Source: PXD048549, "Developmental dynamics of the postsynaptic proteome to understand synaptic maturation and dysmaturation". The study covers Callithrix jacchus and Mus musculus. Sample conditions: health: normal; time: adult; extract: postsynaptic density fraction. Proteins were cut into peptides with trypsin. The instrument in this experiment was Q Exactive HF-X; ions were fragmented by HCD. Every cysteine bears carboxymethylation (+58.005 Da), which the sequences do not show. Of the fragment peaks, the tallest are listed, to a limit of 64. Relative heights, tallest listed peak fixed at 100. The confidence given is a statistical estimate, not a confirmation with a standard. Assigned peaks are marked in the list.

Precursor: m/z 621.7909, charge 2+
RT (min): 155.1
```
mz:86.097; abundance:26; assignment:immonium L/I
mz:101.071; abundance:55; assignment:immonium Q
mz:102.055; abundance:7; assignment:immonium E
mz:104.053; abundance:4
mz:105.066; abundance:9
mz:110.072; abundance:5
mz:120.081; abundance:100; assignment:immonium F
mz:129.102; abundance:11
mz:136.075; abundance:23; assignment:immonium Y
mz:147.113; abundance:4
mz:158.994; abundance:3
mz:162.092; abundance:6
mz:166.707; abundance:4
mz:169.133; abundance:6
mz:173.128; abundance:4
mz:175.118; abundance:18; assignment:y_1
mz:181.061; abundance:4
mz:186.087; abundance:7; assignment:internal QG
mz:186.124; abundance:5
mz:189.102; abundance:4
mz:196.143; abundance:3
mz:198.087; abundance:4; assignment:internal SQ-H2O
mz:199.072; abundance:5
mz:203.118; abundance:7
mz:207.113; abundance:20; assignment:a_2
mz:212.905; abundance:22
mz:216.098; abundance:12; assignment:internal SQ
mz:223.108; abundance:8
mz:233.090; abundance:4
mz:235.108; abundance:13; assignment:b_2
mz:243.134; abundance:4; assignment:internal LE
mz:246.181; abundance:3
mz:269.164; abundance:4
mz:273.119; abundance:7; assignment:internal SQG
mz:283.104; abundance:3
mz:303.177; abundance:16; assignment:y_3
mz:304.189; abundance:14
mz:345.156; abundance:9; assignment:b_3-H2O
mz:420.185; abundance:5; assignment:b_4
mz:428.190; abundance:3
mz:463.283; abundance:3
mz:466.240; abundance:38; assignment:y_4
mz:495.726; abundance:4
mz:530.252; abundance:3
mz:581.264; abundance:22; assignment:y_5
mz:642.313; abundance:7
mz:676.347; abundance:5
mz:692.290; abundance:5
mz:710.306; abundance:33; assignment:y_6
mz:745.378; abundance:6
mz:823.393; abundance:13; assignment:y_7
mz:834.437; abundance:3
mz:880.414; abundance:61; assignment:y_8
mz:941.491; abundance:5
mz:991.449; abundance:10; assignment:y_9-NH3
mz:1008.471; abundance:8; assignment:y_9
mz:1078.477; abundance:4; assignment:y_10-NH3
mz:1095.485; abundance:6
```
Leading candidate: FSQGLEDYGAR, almost certain
Modifications: none
Calculated mass: 1241.5677 Da
Intensity explained: 73%
Backbone bonds with an ion: 8 of 10
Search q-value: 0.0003
Neutral mass: 1241.567 Da
Peptide ends: one end was not made by the enzyme
Stretches of unproven order: F1-S2, G9-A10